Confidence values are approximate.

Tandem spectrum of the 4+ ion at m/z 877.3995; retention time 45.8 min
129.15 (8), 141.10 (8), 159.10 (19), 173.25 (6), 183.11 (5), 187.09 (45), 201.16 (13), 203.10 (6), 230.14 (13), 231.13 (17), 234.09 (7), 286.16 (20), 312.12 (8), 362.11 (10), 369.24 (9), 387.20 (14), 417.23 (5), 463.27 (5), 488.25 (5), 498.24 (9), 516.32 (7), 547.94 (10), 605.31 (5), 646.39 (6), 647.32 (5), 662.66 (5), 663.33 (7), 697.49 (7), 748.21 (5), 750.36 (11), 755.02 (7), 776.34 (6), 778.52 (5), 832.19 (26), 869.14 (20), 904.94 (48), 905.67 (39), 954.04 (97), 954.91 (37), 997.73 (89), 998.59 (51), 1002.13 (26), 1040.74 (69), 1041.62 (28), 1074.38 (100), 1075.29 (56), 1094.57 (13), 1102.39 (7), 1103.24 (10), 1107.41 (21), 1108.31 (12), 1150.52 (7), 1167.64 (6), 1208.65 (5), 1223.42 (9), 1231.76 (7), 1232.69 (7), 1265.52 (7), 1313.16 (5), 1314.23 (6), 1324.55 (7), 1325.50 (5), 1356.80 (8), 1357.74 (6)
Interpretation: GEVTEMFSYEESNPKDPAAVTESKEGTEASASK at M+1 - 0.80 or GEVTEMFSYEESN[Deamidated]PKDPAAVTESKEGTEASASK - 0.05 or anything else - 0.15
Protein: Signal peptide peptidase (HM13, Q8TCT9)
Taxon: Homo sapiens
Peak labels, taking the likeliest candidate:
129.15 8 y1-H2O
141.10 8 none
159.10 19 a2
173.25 6 none
183.11 5 none
187.09 45 b2
201.16 13 none
203.10 6 none
230.14 13 none
231.13 17 none
234.09 7 y2
286.16 20 b3
312.12 8 none
362.11 10 none
369.24 9 b4-H2O
387.20 14 b4
417.23 5 none
463.27 5 y5
488.25 5 a5
498.24 9 b5-H2O
516.32 7 b5
547.94 10 y11++
605.31 5 none
646.39 6 none
647.32 5 b6
662.66 5 none
663.33 7 none
697.49 7 none
748.21 5 none
750.36 11 y8
755.02 7 none
776.34 6 b7-H2O
778.52 5 none
832.19 26 y17++
869.14 20 none
904.94 48 y26+++
905.67 39 none
954.04 97 none
954.91 37 none
997.73 89 y28+++ or b18-H2O++
998.59 51 none
1002.13 26 y20++
1040.74 69 y29+++
1041.62 28 none
1074.38 100 y30+++
1075.29 56 none
1094.57 13 y11
1102.39 7 none
1103.24 10 none
1107.41 21 y31+++
1108.31 12 none
1150.52 7 none
1167.64 6 none
1208.65 5 none
1223.42 9 y12 or y24-NH3++
1231.76 7 y24++
1232.69 7 none
1265.52 7 none
1313.16 5 y25++
1314.23 6 b24++
1324.55 7 y13
1325.50 5 y13 M+1
1356.80 8 y26++
1357.74 6 none

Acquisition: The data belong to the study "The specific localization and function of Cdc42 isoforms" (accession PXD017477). Source species: Homo sapiens. The study asks whether the two splice isoforms of CDC42, the ubiquitous (CDC42u) and the brain isoform (CDC42b), bind different partners. GFP-tagged constitutively active forms of each isoform, and a GFP-only control, were expressed in HEK cells and pulled down with GFP-Trap beads. Co-precipitated proteins were identified by LC-MS/MS with 4 replicates per condition. GFP-Trap pull-down from transfected HEK cell lysates, on-bead trypsin/LysC digestion, C18 StageTip desalting; nanoLC C18 50 cm, 100 min gradient, Orbitrap Fusion with HCD and ion-trap MS/MS; Sequest HT/Proteome Discoverer search results (.msf). Recorded for this sample: strain: HEK; material: cell lysate; extract: GFP-Trap immunoprecipitation, on-bead trypsin/LysC digest; time: 2 days after transfection. Protease for the digest: trypsin. Instrument and fragmentation method: Orbitrap Fusion, HCD. Fragment m/z values are accurate only to about 0.5.